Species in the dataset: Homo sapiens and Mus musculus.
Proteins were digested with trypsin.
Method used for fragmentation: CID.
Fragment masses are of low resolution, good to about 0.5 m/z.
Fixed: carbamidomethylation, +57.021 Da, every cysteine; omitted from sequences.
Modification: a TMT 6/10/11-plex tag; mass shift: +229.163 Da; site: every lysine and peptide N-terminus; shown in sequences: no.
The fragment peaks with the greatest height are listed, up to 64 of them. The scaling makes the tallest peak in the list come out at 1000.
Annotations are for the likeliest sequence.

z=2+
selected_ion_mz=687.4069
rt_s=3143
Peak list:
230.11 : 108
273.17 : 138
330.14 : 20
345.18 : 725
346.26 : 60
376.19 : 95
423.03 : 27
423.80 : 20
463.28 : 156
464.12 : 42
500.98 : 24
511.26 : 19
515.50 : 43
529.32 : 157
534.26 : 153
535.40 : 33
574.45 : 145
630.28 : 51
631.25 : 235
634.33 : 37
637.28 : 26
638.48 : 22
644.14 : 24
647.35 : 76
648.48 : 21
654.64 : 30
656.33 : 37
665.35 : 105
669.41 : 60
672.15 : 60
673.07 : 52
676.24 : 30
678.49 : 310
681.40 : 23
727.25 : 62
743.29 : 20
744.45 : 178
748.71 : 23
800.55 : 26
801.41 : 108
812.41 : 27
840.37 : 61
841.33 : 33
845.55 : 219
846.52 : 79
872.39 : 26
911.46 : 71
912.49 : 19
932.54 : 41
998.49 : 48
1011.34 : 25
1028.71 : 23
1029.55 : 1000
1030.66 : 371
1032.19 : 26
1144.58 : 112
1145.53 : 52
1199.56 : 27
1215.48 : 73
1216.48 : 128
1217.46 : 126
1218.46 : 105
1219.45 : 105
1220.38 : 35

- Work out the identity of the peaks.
  376.19 is y(1) | 463.28 is y(2) | 534.26 is y(3) | 647.35 is y(4) | 845.55 is y(6) | 932.54 is y(7) | 1029.55 is y(8) | 345.18 is b(1) | 529.32 is b(3) | 727.25 is b(5) | 840.37 is b(6) | 911.46 is b(7) | 998.49 is b(8) | 630.28 is y(4)-NH3 | 511.26 is b(3)-H2O | 812.41 is a(6) | 678.49 is parent-H2O 2+ | 464.12 is y(2) isotope | 535.40 is y(3) isotope | 648.48 is y(4) isotope | 841.33 is b(6) isotope | 846.52 is y(6) isotope | 912.49 is b(7) isotope | 1030.66 is y(8) isotope

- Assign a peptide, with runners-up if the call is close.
  * DPSPTLASK (high, 99%)

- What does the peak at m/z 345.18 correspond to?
  m/z 345.18 = b(1); the first residue (D), charge 1+.